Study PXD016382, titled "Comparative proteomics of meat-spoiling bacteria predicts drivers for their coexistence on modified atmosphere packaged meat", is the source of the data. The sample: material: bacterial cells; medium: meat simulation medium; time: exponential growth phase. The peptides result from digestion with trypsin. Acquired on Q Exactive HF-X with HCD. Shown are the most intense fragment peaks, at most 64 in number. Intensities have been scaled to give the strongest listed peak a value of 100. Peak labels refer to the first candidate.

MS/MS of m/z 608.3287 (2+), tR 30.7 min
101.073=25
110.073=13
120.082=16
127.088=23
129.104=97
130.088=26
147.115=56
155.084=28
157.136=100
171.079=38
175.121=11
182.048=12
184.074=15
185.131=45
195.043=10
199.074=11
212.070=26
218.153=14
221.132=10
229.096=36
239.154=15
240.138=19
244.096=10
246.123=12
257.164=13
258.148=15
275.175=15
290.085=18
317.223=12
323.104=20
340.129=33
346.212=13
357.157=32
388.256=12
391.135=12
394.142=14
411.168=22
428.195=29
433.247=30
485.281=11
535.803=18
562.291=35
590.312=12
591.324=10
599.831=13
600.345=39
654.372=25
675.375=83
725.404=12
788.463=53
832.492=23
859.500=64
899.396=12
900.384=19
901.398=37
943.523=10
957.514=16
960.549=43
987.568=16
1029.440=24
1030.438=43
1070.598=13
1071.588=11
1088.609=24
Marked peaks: 147.115 (y1 +K), 275.175 (y2 +Q), 346.212 (y3 +A), 433.247 (y4 +S), 562.291 (y5 +E), 675.375 (y6 +I), 788.463 (y7 +I), 859.500 (y8 +A), 987.568 (y9 +Q), 229.096 (b2 +NN), 357.157 (b3 +Q), 428.195 (b4 +A), 654.372 (b6 +II), 129.104 (y1-H2O), 130.088 (y1-NH3), 257.164 (y2-H2O), 258.148 (y2-NH3), 485.281 (y9-H2O^2+), 212.070 (b2-NH3), 340.129 (b3-NH3), 411.168 (b4-NH3), 101.073 (Q immonium)
Likeliest peptide: NNQAIIESAQK, very high
Modifications: none; Calculated monoisotopic mass: 1214.6255 Da; Error: +14.2 ppm; Intensity explained: 47%; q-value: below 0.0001; Protein match: Nuclease SbcCD subunit C (CKN69_09355, A0A7Z8CXX8); Protein positions: 840-850; Observed mass: 1214.643 Da; Stretches of unproven order: none